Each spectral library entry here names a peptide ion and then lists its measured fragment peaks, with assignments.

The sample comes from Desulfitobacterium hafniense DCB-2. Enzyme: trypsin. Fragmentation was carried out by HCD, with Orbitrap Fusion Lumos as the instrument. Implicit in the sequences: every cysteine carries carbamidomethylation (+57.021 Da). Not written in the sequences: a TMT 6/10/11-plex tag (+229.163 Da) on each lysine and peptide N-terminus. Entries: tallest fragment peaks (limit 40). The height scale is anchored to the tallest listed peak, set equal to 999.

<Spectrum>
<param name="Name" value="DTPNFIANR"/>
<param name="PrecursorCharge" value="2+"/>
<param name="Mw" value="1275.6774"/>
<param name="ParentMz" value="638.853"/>
<mz_values>1122.575 1121.577 1118.566 932.501 917.500 888.475 831.453 804.415 790.457 776.419 733.434 666.383 657.346 641.387 634.366 630.339 616.838 553.298 525.302 516.339 446.248 433.301 418.253 416.237 376.279 359.174 345.200 277.153 273.214 272.137 263.155 230.172 212.104 178.253 175.120 158.094 156.078 136.077 120.082 110.072</mz_values>
<intensity_values>400 314 577 937 186 315 644 813 546 465 164 169 949 155 254 165 170 999 262 208 514 309 311 180 146 318 783 290 215 190 237 702 366 408 561 171 149 370 416 229</intensity_values>
<ion>"" "" "" "y8" "b6" "" "y7" "b5" "" "a5" "" "" "b4" "" "" "p-NH3^2+" "" "" "" "" "b2" "" "a2" "" "" "internal-PNF" "b1" "" "" "y2-NH3" "" "cleaved tag" "internal-PN" "" "y1" "y1-NH3" "" "" "Imm-F" ""</ion>
</Spectrum>
ID confidence: near certain

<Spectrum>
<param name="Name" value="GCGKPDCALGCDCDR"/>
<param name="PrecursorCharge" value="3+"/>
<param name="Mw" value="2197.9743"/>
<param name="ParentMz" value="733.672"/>
<mz_values>1338.494 1126.414 1035.406 1021.439 1020.938 1012.937 985.420 975.931 966.382 919.469 915.464 895.345 875.415 782.260 737.885 709.877 707.389 704.380 703.383 652.833 638.836 617.314 603.318 537.300 521.274 450.180 447.226 431.258 419.230 417.261 376.278 301.210 287.194 276.067 230.172 178.255 178.249 175.120 158.093 133.044</mz_values>
<intensity_values>537 999 101 842 449 202 91 97 163 154 185 193 260 255 130 105 131 167 126 283 218 200 166 865 253 739 159 283 90 186 139 161 114 159 841 381 190 712 108 134</intensity_values>
<ion>"y11" "y9" "" "" "" "b14^2+" "" "" "y8" "" "" "y7" "b12^2+" "y6" "b10^2+" "" "" "" "" "b8^2+" "" "b7^2+" "" "b6^2+" "" "y3" "b2" "b4^2+" "a2" "" "" "" "b1" "internal-DC" "cleaved tag" "" "" "y1" "y1-NH3" "Imm-C(cam)"</ion>
</Spectrum>
ID confidence: near certain

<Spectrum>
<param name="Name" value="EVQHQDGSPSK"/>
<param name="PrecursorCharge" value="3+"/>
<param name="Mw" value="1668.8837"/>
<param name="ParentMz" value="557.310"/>
<mz_values>947.508 931.468 930.482 819.448 801.438 723.405 704.420 695.410 659.344 647.399 603.326 586.345 560.366 551.966 547.272 546.772 512.259 504.256 483.750 475.312 475.238 463.312 458.286 431.231 430.290 426.236 412.239 376.279 370.720 362.207 359.216 348.209 339.696 331.221 280.687 266.127 230.172 178.252 110.072 101.072</mz_values>
<intensity_values>56 66 78 283 43 229 299 138 83 101 128 999 735 75 53 45 83 93 164 103 62 240 340 49 87 149 49 191 201 142 201 75 54 52 99 61 207 70 602 74</intensity_values>
<ion>"y7" "" "y7-NH3" "y6" "y6-H2O" "b4" "y5" "a4" "" "y4" "" "b3" "y3" "" "b8-H2O^2+ isotope" "b8-H2O^2+" "b7^2+" "" "b6^2+" "" "b6-NH3^2+" "y2" "b2" "" "a2" "b5^2+" "" "y1" "" "b4^2+" "b1" "" "" "a1" "y3^2+" "internal-QH" "cleaved tag" "" "Imm-H" "Imm-Q"</ion>
</Spectrum>
ID confidence: near certain